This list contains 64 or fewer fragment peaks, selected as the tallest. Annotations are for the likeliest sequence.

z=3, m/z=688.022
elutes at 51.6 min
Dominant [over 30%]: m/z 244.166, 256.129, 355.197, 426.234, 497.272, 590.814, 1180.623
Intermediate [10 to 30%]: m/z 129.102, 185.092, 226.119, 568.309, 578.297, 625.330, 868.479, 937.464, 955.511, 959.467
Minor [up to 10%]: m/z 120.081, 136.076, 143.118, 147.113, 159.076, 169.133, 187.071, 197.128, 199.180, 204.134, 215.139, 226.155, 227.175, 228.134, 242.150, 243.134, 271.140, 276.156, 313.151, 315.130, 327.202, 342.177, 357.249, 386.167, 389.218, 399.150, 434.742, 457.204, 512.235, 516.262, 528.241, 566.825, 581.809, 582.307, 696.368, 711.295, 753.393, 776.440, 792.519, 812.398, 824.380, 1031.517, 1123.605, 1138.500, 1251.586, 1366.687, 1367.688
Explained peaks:
mz,ion
204.134,y2
868.479,y8
434.742,y8++
955.511,y9
1180.623,y11
590.814,y11++
1366.687,y13
185.092,b2
256.129,b3
355.197,b4
426.234,b5
497.272,b6
568.309,b7
625.330,b8
696.368,b9
753.393,b10
581.809,y11-H2O++
228.134,a3
327.202,a4
159.076,int(GE-CO)
187.071,int(GE)
199.180,int(LL-CO)
215.139,int(EL-CO)
226.119,int(PQ)
226.155,int(PK)
227.175,int(LL)
242.150,int(AAV)
243.134,int(EL)
271.140,int(AAAG)
313.151,int(PQS)
315.130,int(GAGE)
582.307,y11-H2O++ M+1
1367.688,y13 M+1
Putative peptide: (+42.01)-AAAVAAAGAGEPQSPDELLPKG, 99%
Mods: acetylation on the N-terminus | Molecular formula: C89H144N24O32 | Calculated mass: 2061.0378 Da | Cleavages seen: 13 of 21 | From protein: Mitochondrial import receptor subunit TOM22 homolog (TOMM22, Q9NS69) | Location: 2-23 | Protein's organism: Homo sapiens

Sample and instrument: The sample derives from Homo sapiens. The sample: clinical group: histologically normal; time: fetal; material: testis; extract: SDS-PAGE gel protein fractionation; method: gel fractionation, LTQ Orbitrap Velos; fraction: 22. Fragmentation by HCD.